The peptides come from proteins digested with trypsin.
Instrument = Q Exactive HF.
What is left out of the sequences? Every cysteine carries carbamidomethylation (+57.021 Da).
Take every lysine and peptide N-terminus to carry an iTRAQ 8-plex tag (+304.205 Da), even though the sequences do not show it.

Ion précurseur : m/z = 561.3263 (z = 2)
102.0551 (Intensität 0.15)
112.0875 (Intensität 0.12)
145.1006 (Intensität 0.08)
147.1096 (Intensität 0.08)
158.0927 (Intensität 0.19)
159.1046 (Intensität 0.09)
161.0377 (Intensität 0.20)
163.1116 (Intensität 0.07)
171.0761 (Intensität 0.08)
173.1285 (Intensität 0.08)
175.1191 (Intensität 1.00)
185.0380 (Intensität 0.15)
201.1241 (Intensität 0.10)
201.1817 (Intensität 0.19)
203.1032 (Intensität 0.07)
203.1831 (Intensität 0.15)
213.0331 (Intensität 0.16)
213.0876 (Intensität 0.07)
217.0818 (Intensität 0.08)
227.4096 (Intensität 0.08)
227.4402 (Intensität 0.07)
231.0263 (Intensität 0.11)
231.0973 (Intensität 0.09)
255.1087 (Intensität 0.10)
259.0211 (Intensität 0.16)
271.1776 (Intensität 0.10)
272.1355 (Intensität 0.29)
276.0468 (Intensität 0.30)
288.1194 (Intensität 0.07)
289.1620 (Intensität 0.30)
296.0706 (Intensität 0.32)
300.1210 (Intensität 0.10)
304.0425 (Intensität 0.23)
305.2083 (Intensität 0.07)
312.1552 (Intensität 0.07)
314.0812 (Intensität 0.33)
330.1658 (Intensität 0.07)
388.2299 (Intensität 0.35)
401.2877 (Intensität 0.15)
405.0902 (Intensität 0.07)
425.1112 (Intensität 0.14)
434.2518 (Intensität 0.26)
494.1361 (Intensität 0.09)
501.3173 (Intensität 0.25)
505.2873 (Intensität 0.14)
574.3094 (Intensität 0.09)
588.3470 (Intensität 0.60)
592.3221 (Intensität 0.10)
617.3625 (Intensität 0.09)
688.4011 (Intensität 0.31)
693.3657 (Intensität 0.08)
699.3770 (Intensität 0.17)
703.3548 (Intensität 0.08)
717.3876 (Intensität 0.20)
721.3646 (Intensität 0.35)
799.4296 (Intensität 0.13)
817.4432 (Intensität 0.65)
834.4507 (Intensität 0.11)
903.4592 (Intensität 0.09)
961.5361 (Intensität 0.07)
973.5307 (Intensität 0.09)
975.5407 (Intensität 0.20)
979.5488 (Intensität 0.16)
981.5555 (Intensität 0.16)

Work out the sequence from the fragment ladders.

Precursor m/z 561.3263, charge 2+, neutral mass 1120.638 Da.

With water plus a proton (19.018) as the starting point, the y ladder from the C-terminus reads:
y1 175.1191: +156.1013 = R
y3 401.2877: +226.1686 = maybe L/I + L/I
y5 617.3625: +216.0748 = a gap consistent with D + T, or E + S
y6 688.4011: +71.0386 = A
MH+ minus the last y ion: 433.24 = E with the terminal +304.21

Beginning at a proton (1.007), read the b ions from the N-terminus:
b1 434.2518: +433.2445 = E with the terminal +304.21
b2 505.2873: +71.0355 = A
b3 592.3221: +87.0348 = S
b4 721.3646: +129.0425 = E
b5 834.4507: +113.0861 = L/I
What is left from the last b ion to MH+ less water: 269.18 = a gap consistent with L/I + R

Joining the ladders at b 834.4507 and y 175.1191: 113.08 = L/I

The match is EASELLR (calculated mass 1120.639 Da). Note that the steps do not separate L from I.

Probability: 98%
Annotation:
imm(E): 102.0551
imm(R-NH3): 112.0875
y1-NH3: 158.0927
y1: 175.1191
y2-NH3: 271.1776
internal ASE: 288.1194
internal SEL-H2O: 312.1552
internal SEL: 330.1658
y3: 401.2877
b1: 434.2518
b2: 505.2873
b3-H2O: 574.3094
b3: 592.3221
y5: 617.3625
y6: 688.4011
b4-H2O: 703.3548
b4: 721.3646
b5: 834.4507